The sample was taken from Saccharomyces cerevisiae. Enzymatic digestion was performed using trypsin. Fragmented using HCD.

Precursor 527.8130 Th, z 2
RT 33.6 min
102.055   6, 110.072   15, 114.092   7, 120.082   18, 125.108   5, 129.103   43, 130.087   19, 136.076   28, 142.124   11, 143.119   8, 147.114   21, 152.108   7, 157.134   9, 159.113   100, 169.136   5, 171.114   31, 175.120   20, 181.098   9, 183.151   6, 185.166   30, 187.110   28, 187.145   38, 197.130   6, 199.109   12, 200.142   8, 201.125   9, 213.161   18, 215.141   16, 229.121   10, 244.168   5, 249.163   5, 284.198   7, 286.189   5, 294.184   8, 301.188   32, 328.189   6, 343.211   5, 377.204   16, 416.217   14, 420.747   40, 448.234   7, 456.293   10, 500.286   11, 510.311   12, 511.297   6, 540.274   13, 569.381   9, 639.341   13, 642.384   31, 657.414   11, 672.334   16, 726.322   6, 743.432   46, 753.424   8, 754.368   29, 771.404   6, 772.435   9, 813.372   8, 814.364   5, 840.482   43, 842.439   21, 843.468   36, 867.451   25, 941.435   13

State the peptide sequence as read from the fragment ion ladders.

The 2+ precursor at m/z 527.8130 corresponds to a neutral mass of 1053.611 Da.

Stepping through the y ions from the C-terminus, beginning from water plus a proton (19.018):
y1 147.114: +128.096 = K
y2 244.168: +97.054 = P
y3 301.188: +57.020 = G
y4 416.217: +115.029 = D
y6 642.384: +226.167 = tentatively L/I + L/I
y7 743.432: +101.048 = T
y8 840.482: +97.050 = P
The whole peptide (MH+) lies 214.14 above the last y ion, matching a gap consistent with L/I + T

So far the sequence reads {214.14}PT{226.167}DGPK, with masses in place of the unread parts.

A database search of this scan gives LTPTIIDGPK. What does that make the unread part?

LT accounts for the 214.14 gap (calc. 214.132).
II accounts for the 226.167 gap (calc. 226.168).
Peptide mass: 1053.607 Da (calculated).

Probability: 0.99
Fragment ions: 129.103 -> y1-H2O; 130.087 -> y1-NH3; 147.114 -> y1; 187.145 -> a2; 197.130 -> b2-H2O; 215.141 -> b2; 244.168 -> y2; 284.198 -> a3; 294.184 -> b3-H2O; 301.188 -> y3; 416.217 -> y4; 420.747 -> y8^2; 511.297 -> y5-H2O; 642.384 -> y6; 743.432 -> y7; 840.482 -> y8
Likely also present: SVIDVYTEK, charge 2, m/z 527.28; its peaks: 187.110 -> b2; 377.204 -> y3; 639.341 -> y5; 754.368 -> y6; 867.451 -> y7